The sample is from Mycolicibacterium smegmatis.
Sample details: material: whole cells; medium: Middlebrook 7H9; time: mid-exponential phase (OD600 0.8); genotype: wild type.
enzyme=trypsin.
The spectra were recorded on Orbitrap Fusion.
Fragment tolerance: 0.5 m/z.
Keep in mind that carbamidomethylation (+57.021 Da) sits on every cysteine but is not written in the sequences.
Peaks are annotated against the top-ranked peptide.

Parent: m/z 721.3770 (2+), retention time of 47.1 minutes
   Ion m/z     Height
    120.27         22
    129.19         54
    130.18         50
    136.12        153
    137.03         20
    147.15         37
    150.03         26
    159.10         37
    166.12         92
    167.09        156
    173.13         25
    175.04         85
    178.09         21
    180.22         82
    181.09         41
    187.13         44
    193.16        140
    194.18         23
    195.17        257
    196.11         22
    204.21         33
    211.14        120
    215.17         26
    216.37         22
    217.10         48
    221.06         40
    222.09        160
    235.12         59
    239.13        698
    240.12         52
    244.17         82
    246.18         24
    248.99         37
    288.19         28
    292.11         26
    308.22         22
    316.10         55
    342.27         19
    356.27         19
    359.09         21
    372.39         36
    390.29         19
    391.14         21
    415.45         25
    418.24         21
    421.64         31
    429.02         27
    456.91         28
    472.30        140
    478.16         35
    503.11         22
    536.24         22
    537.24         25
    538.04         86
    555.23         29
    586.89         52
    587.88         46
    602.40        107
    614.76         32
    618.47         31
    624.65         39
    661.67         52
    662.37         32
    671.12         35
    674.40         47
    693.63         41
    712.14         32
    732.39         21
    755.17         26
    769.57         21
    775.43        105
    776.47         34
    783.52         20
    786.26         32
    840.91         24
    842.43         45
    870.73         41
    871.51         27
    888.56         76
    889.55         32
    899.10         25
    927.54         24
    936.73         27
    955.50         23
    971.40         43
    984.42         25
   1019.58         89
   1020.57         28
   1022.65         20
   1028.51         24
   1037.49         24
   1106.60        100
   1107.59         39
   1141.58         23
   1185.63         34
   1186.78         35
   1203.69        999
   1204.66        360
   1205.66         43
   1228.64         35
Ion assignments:
- 175.04: y(1)
- 211.14: a(2)
- 221.06: b(2)-H2O
- 222.09: b(2)-NH3
- 239.13: b(2)
- 288.19: y(2)
- 308.22: a(3)
- 342.27: y(3)-NH3
- 472.30: y(4)
- 536.24: b(5)-H2O
- 602.40: y(11)^2
- 674.40: y(6)
- 775.43: y(7)
- 776.47: y(7)+i
- 888.56: y(8)
- 889.55: y(8)+i
- 1019.58: y(9)
- 1020.57: y(9)+i
- 1106.60: y(10)
- 1107.59: y(10)+i
- 1185.63: y(11)-H2O
- 1203.69: y(11)
- 1204.66: y(11)+i
Candidate sequences:
#1 THPSMLTSDLALR (prob. 99%)
Formula: C61H104N18O20S | Precursor mass error: -0.0 ppm | Intensity explained: 51% | Bonds covered: 9 of 12 | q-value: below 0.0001 | Protein: Catalase-peroxidase 1 (katG1, A0R609) | Position in protein: 380-392 | Protein's organism: Mycolicibacterium smegmatis | Observed mass: 1440.739 Da | Residues the ladder does not order: T1-H2, S8-D9, L10-A11